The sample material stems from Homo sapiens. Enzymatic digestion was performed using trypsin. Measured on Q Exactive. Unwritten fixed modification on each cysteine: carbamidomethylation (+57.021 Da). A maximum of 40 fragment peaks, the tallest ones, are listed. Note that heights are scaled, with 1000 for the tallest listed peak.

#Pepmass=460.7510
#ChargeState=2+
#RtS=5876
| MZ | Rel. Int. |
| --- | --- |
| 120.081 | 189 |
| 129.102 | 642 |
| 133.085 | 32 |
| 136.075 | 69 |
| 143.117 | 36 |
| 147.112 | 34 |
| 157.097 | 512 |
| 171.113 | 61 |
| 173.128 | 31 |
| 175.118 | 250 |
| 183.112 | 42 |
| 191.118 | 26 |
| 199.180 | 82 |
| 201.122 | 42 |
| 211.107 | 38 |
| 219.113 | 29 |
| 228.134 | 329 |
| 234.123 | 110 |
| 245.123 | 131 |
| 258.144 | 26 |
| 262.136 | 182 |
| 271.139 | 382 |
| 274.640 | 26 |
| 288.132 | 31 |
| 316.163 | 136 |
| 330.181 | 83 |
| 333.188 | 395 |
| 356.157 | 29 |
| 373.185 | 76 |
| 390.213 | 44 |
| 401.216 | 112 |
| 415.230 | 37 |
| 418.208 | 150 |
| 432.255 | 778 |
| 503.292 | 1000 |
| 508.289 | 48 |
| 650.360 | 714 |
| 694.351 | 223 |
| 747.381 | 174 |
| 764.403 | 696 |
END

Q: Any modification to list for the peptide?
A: Yes, this peptide carries carbamylation on the N-terminus.

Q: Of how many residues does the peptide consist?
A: 8 residues long.

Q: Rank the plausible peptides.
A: [Carbamyl]-LNFAVASR
Confidence: highly likely, 90%

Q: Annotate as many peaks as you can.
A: 503.292 -> y5, 432.255 -> y4, 650.360 -> y6, 764.403 -> y7, 129.102 -> a1, 157.097 -> b1, 333.188 -> y3, 271.139 -> b2, 175.118 -> y1, 120.081 -> imm F, 747.381 -> y7-NH3, 418.208 -> b3, 316.163 -> y3-NH3, 245.123 -> y2-NH3, 171.113 -> internal-AV, 390.213 -> a3, 415.230 -> y4-NH3, 143.117 -> internal-AV-CO, 219.113 -> internal-FA, 191.118 -> internal-FA-CO, 258.144 -> internal-VAS

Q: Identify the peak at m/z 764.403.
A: What appears at m/z 764.403 is y7, namely the last 7 residues (NFAVASR), charge 1+.

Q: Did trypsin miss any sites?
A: No missed cleavages.